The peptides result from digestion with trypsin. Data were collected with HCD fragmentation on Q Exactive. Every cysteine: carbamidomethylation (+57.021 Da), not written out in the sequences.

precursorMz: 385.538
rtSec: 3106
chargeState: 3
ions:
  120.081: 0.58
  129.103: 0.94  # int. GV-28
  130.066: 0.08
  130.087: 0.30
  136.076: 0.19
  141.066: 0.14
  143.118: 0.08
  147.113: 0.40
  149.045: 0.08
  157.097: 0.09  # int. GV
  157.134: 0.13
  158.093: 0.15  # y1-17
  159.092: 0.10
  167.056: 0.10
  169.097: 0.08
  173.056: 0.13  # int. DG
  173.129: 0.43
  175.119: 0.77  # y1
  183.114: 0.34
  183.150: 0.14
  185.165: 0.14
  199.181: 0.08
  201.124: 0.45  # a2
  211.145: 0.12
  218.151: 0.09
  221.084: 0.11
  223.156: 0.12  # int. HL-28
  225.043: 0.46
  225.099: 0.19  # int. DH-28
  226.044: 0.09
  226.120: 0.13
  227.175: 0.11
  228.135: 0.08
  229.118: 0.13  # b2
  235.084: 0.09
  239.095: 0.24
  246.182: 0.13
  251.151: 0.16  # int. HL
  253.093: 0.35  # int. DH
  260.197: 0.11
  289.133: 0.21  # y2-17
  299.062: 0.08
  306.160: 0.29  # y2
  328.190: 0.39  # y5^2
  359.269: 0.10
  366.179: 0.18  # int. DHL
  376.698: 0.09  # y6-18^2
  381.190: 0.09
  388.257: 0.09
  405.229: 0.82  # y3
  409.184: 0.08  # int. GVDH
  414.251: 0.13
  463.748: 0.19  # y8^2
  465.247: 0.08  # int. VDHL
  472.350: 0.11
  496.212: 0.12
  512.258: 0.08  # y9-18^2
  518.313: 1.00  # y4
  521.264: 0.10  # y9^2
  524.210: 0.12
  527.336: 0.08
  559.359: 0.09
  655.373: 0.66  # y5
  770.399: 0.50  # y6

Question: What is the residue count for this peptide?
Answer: Residues: 10.

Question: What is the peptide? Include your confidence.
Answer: LDGVDHLVMR
Chance of being right: 99%